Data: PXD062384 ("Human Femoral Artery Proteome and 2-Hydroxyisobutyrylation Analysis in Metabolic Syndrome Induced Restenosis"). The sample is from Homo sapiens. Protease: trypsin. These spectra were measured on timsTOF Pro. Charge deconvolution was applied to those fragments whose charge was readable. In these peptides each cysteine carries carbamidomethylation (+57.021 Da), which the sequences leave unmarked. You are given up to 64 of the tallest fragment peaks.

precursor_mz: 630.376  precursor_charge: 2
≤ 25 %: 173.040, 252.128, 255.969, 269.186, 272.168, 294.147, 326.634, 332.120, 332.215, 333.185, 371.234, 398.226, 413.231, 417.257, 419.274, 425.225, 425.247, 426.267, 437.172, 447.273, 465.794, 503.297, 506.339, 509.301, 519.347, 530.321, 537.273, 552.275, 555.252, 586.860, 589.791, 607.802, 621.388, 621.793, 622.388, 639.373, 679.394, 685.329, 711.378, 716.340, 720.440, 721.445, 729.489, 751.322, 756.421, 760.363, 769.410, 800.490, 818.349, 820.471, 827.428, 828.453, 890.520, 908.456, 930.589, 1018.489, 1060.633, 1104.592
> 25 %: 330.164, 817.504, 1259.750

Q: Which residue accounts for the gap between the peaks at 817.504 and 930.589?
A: For a gap of 113.085, the match is leucine or isoleucine (L/I), with residue mass 113.084.

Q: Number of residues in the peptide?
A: The peptide is 11 residues long.

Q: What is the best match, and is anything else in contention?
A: SLELPVLHVPR (high)

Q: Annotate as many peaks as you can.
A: 272.168: y2 | 330.164: b3 | 371.234: y3 | 425.247: b4-H2O | 447.273: internal PVLH | 465.794: y8²⁺ | 530.321: y9²⁺ | 586.860: y10²⁺ | 621.388: y5 | 639.373: b6 | 720.440: y6 | 800.490: y7-NH3 | 817.504: y7 | 930.589: y8 | 1259.750: precursor

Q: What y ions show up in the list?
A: y2, y3, y5, y6, y7, y8, y9 and y10.

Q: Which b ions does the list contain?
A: b3 and b6.